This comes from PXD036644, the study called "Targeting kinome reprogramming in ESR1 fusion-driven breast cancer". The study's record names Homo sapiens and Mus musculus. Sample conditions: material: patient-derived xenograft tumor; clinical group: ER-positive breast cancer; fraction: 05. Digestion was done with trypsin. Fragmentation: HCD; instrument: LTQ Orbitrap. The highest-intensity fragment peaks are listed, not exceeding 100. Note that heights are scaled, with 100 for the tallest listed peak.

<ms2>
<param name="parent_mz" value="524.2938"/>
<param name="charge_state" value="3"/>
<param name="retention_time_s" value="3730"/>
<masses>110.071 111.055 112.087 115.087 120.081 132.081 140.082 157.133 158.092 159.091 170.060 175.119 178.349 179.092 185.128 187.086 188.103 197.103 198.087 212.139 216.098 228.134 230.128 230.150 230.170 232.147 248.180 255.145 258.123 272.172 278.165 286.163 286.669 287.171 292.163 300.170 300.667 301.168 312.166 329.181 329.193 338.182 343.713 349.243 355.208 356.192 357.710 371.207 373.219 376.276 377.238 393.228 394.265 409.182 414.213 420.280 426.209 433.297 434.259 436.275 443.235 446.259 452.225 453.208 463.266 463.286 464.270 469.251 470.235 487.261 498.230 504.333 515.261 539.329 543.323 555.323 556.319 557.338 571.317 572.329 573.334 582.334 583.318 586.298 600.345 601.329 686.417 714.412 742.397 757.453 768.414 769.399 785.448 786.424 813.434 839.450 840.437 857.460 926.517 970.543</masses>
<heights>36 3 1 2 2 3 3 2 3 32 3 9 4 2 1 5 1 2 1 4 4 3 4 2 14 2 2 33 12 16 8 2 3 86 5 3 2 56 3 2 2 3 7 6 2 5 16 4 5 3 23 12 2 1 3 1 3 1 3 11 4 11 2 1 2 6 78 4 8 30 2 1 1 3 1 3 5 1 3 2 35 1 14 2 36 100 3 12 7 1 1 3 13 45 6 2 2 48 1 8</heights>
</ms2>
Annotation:
mz,ion
601.33,b3
464.27,b2
301.17,b3++
857.46,y7
786.42,y6
600.35,y5
110.07,imm. H
573.33,a3
255.15,y2-NH3
159.09,imm. W
487.26,y4
377.24,b1
272.17,y2
357.71,b4++
230.17,tag ion
583.32,b3-H2O
785.45,b5
714.41,b4
393.23,b5++
258.12,int(AW)
436.28,a2
446.26,b2-H2O
175.12,y1
970.54,y8
470.24,y4-NH3
349.24,a1
373.22,y3
356.19,y3-NH3
292.16,b3-H2O++
230.13,int(AW-CO)
216.10,int(NT)
371.21,int(LAW)
469.25,y4-H2O
686.42,a4
769.40,y6-NH3
158.09,y1-NH3
228.13,int(IN)
300.17,int(WI)
414.21,int(WIN)
338.18,int(SHL)
120.08,imm. F
157.13,int(LA-CO)
840.44,y7-NH3
329.18,int(INT)
355.21,y3-H2O
839.45,y7-H2O
757.45,a5
582.33,y5-H2O
515.26,int(WINT)
185.13,int(LA)
112.09,imm. R-NH3
768.41,y6-H2O
188.10,int(NT-CO)
198.09,int(NT-H2O)
Likeliest peptide: (+229.16)-FSHLAWINTPR (confidence 0.99)
Calculated monoisotopic mass: 1569.8619 Da; Precursor error: -1.5 ppm; Matched intensity: 79%; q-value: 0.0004